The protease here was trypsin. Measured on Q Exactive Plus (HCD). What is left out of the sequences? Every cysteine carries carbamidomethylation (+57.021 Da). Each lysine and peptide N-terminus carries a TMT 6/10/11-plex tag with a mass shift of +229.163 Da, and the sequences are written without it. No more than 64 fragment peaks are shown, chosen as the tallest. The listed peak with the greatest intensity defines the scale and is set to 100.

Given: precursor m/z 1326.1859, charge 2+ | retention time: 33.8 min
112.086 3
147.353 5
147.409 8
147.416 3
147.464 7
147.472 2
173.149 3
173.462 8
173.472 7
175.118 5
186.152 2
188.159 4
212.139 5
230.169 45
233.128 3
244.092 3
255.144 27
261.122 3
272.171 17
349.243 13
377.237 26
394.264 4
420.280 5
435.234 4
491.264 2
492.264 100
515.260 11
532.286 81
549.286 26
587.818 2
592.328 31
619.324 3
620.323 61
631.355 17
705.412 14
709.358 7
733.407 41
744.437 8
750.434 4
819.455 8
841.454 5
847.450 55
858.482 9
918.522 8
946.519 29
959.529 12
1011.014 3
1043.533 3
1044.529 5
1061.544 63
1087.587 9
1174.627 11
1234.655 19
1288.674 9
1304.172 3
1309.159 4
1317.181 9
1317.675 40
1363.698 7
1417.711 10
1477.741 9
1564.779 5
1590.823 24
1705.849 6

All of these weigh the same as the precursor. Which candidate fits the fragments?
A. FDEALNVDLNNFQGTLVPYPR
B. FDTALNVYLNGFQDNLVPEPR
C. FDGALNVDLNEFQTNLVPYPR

It's C: FDGALNVDLNEFQTNLVPYPR. b and y ions matched in the spectrum: 8 for A, 4 for B and 26 for C.

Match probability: 0.99
What each peak is: 112.086 = imm R-NH3, 175.118 = y1, 230.169 = whole tag, 233.128 = int(PY-CO), 244.092 = int(NE), 255.144 = y2-NH3, 261.122 = int(PY), 272.171 = y2, 349.243 = a1, 377.237 = b1, 435.234 = y3, 492.264 = b2, 515.260 = y4-NH3, 532.286 = y4, 549.286 = b3, 592.328 = a4, 620.323 = b4, 631.355 = y5, 705.412 = a5, 733.407 = b5, 744.437 = y6, 819.455 = a6, 841.454 = y7-NH3, 847.450 = b6, 858.482 = y7, 918.522 = a7, 946.519 = b7, 959.529 = y8, 1043.533 = b8-H2O, 1061.544 = b8, 1087.587 = y9, 1174.627 = b9, 1234.655 = y10, 1288.674 = b10, 1317.181 = precursor-H2O^2, 1317.675 = precursor-NH3^2, 1363.698 = y11, 1417.711 = b11, 1477.741 = y12, 1564.779 = b12, 1590.823 = y13, 1705.849 = y14